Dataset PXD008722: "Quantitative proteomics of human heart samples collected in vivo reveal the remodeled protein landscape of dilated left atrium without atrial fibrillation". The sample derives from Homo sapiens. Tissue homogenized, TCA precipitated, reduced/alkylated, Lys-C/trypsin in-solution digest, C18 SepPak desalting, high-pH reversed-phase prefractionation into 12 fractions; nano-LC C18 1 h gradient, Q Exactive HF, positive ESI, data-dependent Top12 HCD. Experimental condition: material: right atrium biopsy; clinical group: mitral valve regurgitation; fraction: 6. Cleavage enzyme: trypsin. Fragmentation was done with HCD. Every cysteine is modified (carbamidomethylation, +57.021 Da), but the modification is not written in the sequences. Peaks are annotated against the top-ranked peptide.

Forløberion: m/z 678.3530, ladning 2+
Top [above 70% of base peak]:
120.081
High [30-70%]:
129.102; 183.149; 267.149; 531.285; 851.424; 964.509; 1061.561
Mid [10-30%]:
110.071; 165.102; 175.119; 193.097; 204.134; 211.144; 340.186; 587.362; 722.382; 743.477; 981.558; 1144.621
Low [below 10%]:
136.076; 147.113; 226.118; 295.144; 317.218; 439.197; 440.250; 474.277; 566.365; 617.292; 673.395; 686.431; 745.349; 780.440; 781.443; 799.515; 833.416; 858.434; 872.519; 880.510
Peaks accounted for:
147.113 y1 +K
204.134 y2 +G
317.218 y3 +I
722.382 y6 +SW[Trp->Kynurenin]Q
851.424 y7 +E
964.509 y8 +L
1061.561 y9 +P
531.285 y9++
295.144 b2 +FF
129.102 y1-H2O
833.416 y7-H2O
267.149 a2
183.149 int. PL-CO
211.144 int. PL
340.186 int. PLE
617.292 int. PLESW[Trp->Kynurenin]
745.349 int. PLESW[Trp->Kynurenin]Q
120.081 Imm-F
Proposed sequence: FFPLESW[Trp->Kynurenin]QIGK [85%]
Error: -0.5 ppm | Bond coverage: 7 of 10 | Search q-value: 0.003 | Organism: Homo sapiens | Order taken from the database: S6-Q8